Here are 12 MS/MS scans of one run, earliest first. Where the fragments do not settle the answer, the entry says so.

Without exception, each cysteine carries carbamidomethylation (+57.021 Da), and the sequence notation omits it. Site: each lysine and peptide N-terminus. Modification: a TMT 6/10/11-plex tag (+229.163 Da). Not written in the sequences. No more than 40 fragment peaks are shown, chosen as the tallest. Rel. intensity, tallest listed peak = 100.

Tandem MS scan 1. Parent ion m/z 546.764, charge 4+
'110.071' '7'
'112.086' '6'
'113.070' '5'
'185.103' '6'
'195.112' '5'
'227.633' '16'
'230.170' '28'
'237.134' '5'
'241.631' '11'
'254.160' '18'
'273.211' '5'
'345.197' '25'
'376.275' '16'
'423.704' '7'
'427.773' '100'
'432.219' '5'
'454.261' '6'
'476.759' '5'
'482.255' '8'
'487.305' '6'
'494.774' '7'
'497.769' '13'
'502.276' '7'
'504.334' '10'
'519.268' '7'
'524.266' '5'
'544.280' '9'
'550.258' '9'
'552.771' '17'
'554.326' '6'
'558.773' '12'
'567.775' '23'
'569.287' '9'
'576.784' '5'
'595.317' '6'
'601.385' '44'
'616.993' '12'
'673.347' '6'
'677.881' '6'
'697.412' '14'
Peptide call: DHSS[Phospho]SRPSS[Phospho]PRPQK (tentative) or DHSSS[Phospho]RPSS[Phospho]PRPQK (speculative) or DHS[Phospho]SSRPSS[Phospho]PRPQK (speculative)
Localization is not certain.
Assigned peaks for the first candidate: 376.28: y1 | 504.33: y2 | 601.39: y3 | 427.77: y5^2+ | 345.20: b1 | 482.26: b2 | 241.63: b2^2+ | 569.29: b3 | 487.31: y2-NH3 | 554.33: y8-H3PO4^2+ | 454.26: a2 | 254.16: int. RP | 110.07: immonium H | 112.09: immonium R-NH3 | 230.17: cleaved tag

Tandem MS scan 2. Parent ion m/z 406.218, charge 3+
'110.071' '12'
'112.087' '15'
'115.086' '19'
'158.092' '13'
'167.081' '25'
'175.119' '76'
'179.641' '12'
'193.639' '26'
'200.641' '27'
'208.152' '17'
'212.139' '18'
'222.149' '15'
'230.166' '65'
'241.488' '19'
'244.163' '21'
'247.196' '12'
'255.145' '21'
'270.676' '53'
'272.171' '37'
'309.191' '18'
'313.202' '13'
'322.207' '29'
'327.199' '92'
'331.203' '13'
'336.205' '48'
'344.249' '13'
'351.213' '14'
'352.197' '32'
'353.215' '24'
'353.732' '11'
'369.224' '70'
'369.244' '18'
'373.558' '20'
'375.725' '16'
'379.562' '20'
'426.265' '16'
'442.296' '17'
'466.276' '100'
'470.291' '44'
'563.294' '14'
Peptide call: RTPS[Phospho]PPPR (firm)
Calculated monoisotopic mass: 1215.6328 Da
Assigned peaks: 175.12: y1 | 272.17: y2 | 369.22: y3 | 466.28: y4 | 193.64: b1^2+ | 244.16: b2^2+ | 158.09: y1-NH3 | 255.15: y2-NH3 | 351.21: y3-H2O | 352.20: y3-NH3 | 470.29: b2-NH3 | 327.20: b4-H3PO4^2+ | 375.73: b5-H3PO4^2+ | 373.56: p-H3PO4^3+ | 112.09: immonium R-NH3

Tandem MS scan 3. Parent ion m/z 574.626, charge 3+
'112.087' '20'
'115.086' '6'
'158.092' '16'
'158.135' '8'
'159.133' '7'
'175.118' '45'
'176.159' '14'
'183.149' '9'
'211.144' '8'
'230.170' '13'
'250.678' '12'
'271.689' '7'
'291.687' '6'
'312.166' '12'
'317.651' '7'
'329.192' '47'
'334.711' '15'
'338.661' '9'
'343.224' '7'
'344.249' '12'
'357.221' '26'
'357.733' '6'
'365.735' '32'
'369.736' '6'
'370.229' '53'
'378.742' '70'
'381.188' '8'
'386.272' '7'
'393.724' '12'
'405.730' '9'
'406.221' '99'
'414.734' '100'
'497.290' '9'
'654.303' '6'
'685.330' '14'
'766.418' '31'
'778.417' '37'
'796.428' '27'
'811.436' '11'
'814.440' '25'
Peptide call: RRGNDPLTSS[Phospho]PGR (good) or RRGNDPLTS[Phospho]SPGR (speculative) or RRGNDPLT[Phospho]SSPGR (speculative)
Localization is not certain.
Calculated monoisotopic mass: 1720.8573 Da
Assigned peaks for the first candidate: 175.12: y1 | 329.19: y3 | 386.27: b1 | 271.69: b2^2+ | 357.22: b4^2+ | 414.73: b5^2+ | 158.09: y1-NH3 | 312.17: y3-NH3 | 796.43: y8-H3PO4 | 291.69: b3-NH3^2+ | 811.44: b5-NH3 | 405.73: b5-H2O^2+ | 406.22: b5-NH3^2+ | 183.15: int. PL-CO | 211.14: int. PL | 112.09: immonium R-NH3 | 230.17: cleaved tag

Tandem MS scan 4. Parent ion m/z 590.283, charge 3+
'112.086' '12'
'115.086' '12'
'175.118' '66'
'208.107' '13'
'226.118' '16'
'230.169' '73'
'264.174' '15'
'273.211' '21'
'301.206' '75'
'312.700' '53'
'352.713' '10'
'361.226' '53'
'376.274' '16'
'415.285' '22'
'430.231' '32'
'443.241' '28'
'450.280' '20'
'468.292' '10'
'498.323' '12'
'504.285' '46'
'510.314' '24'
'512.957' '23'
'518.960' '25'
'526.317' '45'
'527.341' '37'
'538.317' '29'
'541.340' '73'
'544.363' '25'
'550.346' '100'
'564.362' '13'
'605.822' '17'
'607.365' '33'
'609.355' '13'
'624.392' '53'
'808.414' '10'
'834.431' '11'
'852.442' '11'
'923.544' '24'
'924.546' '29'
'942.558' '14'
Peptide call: APQTSS[Phospho]S[Phospho]PPPVRR (speculative) or APQTS[Phospho]SS[Phospho]PPPVRR (speculative) or APQT[Phospho]SSS[Phospho]PPPVRR (speculative) or APQTS[Phospho]S[Phospho]SPPPVRR (speculative)
Localization is not certain.
Assigned peaks for the first candidate: 175.12: y1 | 527.34: y4 | 264.17: y4^2+ | 624.39: y5 | 312.70: y5^2+ | 361.23: y6^2+ | 301.21: b1 | 526.32: b3 | 510.31: y4-NH3 | 607.37: y5-NH3 | 352.71: y6-NH3^2+ | 609.36: b4-H2O | 273.21: a1 | 498.32: a3 | 226.12: int. PQ | 450.28: int. PPVR | 112.09: immonium R-NH3 | 230.17: cleaved tag

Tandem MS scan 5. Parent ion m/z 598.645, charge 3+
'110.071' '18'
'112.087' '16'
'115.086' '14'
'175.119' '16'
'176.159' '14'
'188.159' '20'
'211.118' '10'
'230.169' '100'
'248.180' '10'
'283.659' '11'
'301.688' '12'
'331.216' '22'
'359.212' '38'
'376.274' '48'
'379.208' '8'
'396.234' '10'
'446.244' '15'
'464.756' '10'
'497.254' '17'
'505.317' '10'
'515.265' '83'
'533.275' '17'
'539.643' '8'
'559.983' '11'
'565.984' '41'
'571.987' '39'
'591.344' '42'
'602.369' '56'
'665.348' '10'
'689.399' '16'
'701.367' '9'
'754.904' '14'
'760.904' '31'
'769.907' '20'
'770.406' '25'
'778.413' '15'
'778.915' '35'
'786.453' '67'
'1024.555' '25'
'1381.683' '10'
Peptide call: ESS[Phospho]PAARPSPEK (good) or ESSPAARPS[Phospho]PEK (speculative)
Localization is not certain.
Calculated monoisotopic mass: 1792.9126 Da; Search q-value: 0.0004
Assigned peaks for the first candidate: 376.27: y1 | 505.32: y2 | 602.37: y3 | 301.69: y3^2+ | 689.40: y4 | 786.45: y5 | 591.34: y9^2+ | 359.21: b1 | 446.24: b2 | 515.27: b3-H3PO4 | 331.22: a1 | 565.98: p-H3PO4^3+ | 396.23: int. PAAR | 112.09: immonium R-NH3 | 230.17: cleaved tag

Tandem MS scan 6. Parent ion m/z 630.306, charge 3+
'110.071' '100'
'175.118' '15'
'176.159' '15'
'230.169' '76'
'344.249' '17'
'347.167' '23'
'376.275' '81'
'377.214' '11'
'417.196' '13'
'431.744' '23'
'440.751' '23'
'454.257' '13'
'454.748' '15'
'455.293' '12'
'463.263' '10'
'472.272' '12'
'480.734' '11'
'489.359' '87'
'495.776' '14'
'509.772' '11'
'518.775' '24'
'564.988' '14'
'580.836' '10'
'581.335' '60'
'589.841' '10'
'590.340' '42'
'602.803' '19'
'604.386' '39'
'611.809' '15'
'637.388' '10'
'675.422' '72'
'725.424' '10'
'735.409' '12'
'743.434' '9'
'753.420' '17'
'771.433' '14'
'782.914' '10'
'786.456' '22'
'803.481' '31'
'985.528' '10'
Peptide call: RS[Phospho]AS[Phospho]ASHQADIK (good)
Calculated monoisotopic mass: 1887.9011 Da; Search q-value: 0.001
Assigned peaks: 376.28: y1 | 489.36: y2 | 604.39: y3 | 675.42: y4 | 803.48: y5 | 786.46: y5-NH3 | 455.29: b2-H3PO4 | 347.17: b4-H3PO4^2+ | 110.07: immonium H | 230.17: cleaved tag

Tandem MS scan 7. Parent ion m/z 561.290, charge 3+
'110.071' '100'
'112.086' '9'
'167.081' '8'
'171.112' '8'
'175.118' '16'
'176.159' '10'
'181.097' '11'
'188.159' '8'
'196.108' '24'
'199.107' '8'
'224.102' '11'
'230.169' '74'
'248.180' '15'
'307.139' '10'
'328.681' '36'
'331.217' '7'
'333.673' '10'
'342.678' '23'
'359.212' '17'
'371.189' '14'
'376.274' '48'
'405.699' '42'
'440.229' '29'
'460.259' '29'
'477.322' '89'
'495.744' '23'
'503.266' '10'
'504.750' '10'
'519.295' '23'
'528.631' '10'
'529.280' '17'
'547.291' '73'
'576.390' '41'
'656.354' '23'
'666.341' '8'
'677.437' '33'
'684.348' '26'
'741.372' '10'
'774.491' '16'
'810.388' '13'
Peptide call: ETSHGS[Phospho]PTVTK (firm)
Calculated monoisotopic mass: 1680.8490 Da; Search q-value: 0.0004
Assigned peaks: 376.27: y1 | 477.32: y2 | 576.39: y3 | 677.44: y4 | 774.49: y5 | 359.21: b1 | 460.26: b2 | 547.29: b3 | 684.35: b4 | 342.68: b4^2+ | 741.37: b5 | 371.19: b5^2+ | 529.28: b3-H2O | 666.34: b4-H2O | 333.67: b4-H2O^2+ | 810.39: b6-H3PO4 | 405.70: b6-H3PO4^2+ | 504.75: b8-H3PO4^2+ | 331.22: a1 | 519.30: a3 | 656.35: a4 | 528.63: p-H3PO4^3+ | 171.11: int. PT-CO | 181.10: int. PT-H2O | 199.11: int. PT | 110.07: immonium H | 230.17: cleaved tag

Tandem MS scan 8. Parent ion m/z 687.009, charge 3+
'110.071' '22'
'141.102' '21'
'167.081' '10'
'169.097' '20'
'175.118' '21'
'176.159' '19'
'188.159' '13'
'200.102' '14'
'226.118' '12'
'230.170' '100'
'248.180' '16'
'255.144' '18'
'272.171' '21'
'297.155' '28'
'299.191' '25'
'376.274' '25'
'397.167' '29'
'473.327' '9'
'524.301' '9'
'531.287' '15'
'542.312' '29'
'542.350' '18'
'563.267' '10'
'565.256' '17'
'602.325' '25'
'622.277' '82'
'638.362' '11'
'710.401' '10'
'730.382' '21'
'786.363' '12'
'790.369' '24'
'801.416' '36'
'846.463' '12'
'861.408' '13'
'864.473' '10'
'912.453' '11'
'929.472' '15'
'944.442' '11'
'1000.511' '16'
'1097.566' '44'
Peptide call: S[Phospho]PAGPAATPAQAQAASTPR (firm)
Calculated monoisotopic mass: 2058.0098 Da; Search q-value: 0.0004
Assigned peaks: 175.12: y1 | 272.17: y2 | 531.29: y5 | 602.33: y6 | 730.38: y7 | 801.42: y8 | 929.47: y9 | 1000.51: y10 | 1097.57: y11 | 397.17: b1 | 565.26: b3 | 622.28: b4 | 790.37: b6 | 861.41: b7 | 255.14: y2-NH3 | 912.45: y9-NH3 | 524.30: b4-H3PO4 | 864.47: b8-H3PO4 | 944.44: b8-H2O | 141.10: int. PA-CO | 169.10: int. PA | 200.10: int. AQ | 226.12: int. PAG | 297.16: int. PAQ | 230.17: cleaved tag

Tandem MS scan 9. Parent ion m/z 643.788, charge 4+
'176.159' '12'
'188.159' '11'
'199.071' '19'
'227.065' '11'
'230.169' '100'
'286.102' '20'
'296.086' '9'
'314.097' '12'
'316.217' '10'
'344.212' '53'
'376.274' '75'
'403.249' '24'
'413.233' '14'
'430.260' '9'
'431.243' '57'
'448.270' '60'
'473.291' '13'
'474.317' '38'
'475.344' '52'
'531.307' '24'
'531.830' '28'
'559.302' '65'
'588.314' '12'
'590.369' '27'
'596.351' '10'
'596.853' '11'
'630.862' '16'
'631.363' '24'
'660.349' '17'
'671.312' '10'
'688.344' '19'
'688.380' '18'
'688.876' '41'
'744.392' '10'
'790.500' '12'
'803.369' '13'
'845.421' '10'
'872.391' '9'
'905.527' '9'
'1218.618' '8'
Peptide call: NSQEDS[Phospho]EDS[Phospho]EDKDVK (firm)
Calculated monoisotopic mass: 2571.1235 Da; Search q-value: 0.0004
Assigned peaks: 376.27: y1 | 475.34: y2 | 590.37: y3 | 474.32: y4^2+ | 531.83: y5^2+ | 596.35: y6^2+ | 344.21: b1 | 431.24: b2 | 559.30: b3 | 688.34: b4 | 803.37: b5 | 630.86: y7-H3PO4^2+ | 688.38: y8-H3PO4^2+ | 413.23: b2-H2O | 671.31: b4-NH3 | 872.39: b6-H3PO4 | 316.22: a1 | 403.25: a2 | 531.31: a3 | 660.35: a4 | 473.29: int. DK | 588.31: int. DKD | 230.17: cleaved tag | 596.85: y6^2+ 13C | 631.36: y7-H3PO4^2+ 13C

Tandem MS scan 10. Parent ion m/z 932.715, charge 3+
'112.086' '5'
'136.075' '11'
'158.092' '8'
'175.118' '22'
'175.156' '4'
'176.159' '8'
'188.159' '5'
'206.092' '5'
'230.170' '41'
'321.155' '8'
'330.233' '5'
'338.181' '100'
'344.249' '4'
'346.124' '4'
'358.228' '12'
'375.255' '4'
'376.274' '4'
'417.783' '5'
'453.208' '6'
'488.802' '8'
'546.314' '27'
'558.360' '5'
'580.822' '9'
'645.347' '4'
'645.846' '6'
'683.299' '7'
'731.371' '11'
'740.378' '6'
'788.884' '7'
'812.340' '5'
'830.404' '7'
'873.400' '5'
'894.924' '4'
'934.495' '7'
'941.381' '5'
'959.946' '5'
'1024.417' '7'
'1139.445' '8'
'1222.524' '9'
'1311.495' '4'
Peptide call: QKFNDS[Phospho]EGDDT[Phospho]EETEDYR (firm)
Calculated monoisotopic mass: 2795.1254 Da
Assigned peaks: 175.12: y1 | 338.18: y2 | 453.21: y3 | 683.30: y5 | 812.34: y6 | 941.38: y7 | 358.23: b1 | 488.80: b4^2+ | 546.31: b5^2+ | 158.09: y1-NH3 | 321.16: y2-NH3 | 1024.42: y8-H3PO4 | 1139.45: y9-H3PO4 | 580.82: b6-H3PO4^2+ | 645.35: b7-H3PO4^2+ | 731.37: b9-H3PO4^2+ | 788.88: b10-H3PO4^2+ | 330.23: a1 | 346.12: int. TED | 112.09: immonium R-NH3 | 136.08: immonium Y | 230.17: cleaved tag | 645.85: b7-H3PO4^2+ 13C

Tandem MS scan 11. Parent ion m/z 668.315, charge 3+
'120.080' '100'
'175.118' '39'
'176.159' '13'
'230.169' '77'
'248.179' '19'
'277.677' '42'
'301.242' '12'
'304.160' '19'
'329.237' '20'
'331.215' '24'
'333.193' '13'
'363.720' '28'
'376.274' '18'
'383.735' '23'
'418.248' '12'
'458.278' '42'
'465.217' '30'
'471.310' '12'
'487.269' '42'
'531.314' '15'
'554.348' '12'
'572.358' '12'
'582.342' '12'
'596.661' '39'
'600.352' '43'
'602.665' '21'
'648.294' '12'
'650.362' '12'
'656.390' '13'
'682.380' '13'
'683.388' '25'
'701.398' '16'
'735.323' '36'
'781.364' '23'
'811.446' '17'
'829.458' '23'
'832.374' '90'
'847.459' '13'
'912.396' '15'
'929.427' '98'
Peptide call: TSS[Phospho]LTQFPPSQSEER (good)
Calculated monoisotopic mass: 2001.9248 Da
Assigned peaks: 175.12: y1 | 304.16: y2 | 648.29: y5 | 735.32: y6 | 832.37: y7 | 929.43: y8 | 465.22: y8^2+ | 331.22: b1 | 418.25: b2 | 912.40: y8-NH3 | 487.27: b3-H3PO4 | 600.35: b4-H3PO4 | 701.40: b5-H3PO4 | 781.36: b5-H2O | 829.46: b6-H3PO4 | 120.08: immonium F | 230.17: cleaved tag

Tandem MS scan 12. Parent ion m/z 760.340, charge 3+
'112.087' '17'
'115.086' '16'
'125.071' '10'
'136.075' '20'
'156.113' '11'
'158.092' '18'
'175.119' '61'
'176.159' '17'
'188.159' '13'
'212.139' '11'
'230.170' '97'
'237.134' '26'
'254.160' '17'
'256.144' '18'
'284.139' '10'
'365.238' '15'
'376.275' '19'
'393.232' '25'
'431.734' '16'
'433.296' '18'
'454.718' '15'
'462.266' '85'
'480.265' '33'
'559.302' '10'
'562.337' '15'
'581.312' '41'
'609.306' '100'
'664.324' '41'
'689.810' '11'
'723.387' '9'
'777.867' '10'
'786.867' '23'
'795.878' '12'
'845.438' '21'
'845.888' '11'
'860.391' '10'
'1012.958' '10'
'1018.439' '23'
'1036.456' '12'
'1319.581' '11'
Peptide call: YSEPRPWSS[Phospho]TDSDSSLR (tentative) or YSEPRPWSST[Phospho]DSDSSLR (speculative) or YSEPRPWS[Phospho]STDSDSSLR (speculative)
Localization is not certain.
Assigned peaks for the first candidate: 175.12: y1 | 462.27: y4 | 664.32: y6 | 393.23: b1 | 480.27: b2 | 609.31: b3 | 431.73: b5^2+ | 158.09: y1-NH3 | 1036.46: y10-H3PO4 | 1319.58: y12-H3PO4 | 786.87: y14-H3PO4^2+ | 845.44: b5-NH3 | 860.39: b13-H3PO4^2+ | 365.24: a1 | 581.31: a3 | 254.16: int. PR | 256.14: int. PW-CO | 284.14: int. PW | 112.09: immonium R-NH3 | 136.08: immonium Y | 230.17: cleaved tag

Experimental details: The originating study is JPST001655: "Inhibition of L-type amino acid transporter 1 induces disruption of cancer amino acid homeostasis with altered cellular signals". Sample from Homo sapiens. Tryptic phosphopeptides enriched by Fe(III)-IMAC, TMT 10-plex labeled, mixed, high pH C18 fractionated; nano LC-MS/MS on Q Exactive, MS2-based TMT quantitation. Conditions of this sample: material: biliary tract cancer cells; strain: KKU-055; time: 30 min; extract: Fe(III)-IMAC phosphopeptide enrichment. Enzyme: trypsin. The mass spectrometer used for acquisition was Q Exactive.